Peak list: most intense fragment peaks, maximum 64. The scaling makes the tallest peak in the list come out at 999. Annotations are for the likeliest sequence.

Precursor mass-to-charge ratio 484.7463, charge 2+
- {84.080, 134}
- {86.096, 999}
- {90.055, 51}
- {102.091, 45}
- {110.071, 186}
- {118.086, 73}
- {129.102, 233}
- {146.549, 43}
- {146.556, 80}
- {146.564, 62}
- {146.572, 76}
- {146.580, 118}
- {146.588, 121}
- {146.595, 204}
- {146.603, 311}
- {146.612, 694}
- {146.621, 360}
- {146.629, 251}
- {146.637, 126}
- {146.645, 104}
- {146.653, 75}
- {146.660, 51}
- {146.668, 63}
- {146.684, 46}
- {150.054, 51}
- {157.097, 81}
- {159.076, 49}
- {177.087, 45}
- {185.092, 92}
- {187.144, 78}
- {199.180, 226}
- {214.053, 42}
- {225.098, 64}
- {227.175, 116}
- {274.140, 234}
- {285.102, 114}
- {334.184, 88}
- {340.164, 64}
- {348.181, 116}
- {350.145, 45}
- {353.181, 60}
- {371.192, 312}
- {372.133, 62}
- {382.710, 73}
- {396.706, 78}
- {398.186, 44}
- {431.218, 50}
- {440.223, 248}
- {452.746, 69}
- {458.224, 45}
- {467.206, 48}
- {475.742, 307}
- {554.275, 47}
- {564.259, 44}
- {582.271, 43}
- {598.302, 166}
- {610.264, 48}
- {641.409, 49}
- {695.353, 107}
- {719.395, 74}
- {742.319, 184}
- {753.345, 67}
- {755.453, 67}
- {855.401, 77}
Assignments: 90.055 -> y1; 177.087 -> y2; 274.140 -> y3; 371.192 -> y4; 458.224 -> y5; 742.319 -> y7; 855.401 -> y8; 227.175 -> b2; 598.302 -> b5; 695.353 -> b6; 348.181 -> b6²⁺; 396.706 -> b7²⁺; 440.223 -> b8²⁺; 159.076 -> y2-H2O; 353.181 -> y4-H2O; 431.218 -> b8-H2O²⁺; 199.180 -> a2; 452.746 -> p-CH4SO²⁺; 475.742 -> p-H2O²⁺; 157.097 -> int(SP-CO); 185.092 -> int(SP); 225.098 -> int(HS); 285.102 -> int(M(ox)H); 372.133 -> int(M(ox)HS); 398.186 -> int(LM(ox)H); 86.096 -> imm(L/I); 110.071 -> imm(H)
Proposed peptide: ILM(ox)HSPPSA (confidence 0.99)
Formula: C42H69N11O13S | Monoisotopic mass: 967.4797 Da | Precursor mass error: -1.7 ppm | Explained intensity: 50% | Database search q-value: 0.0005 | Protein: Transmembrane protein 116 (TMEM116, Q8NCL8) | Position in protein: 60-68 | Organism: Homo sapiens | Order taken from the database: M3-H4

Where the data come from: This sample is of Homo sapiens origin. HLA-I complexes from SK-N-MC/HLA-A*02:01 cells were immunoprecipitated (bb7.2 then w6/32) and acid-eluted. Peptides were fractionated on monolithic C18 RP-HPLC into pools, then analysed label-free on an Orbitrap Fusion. The workflow contained no protease digestion step. Setup: Orbitrap Fusion, HCD.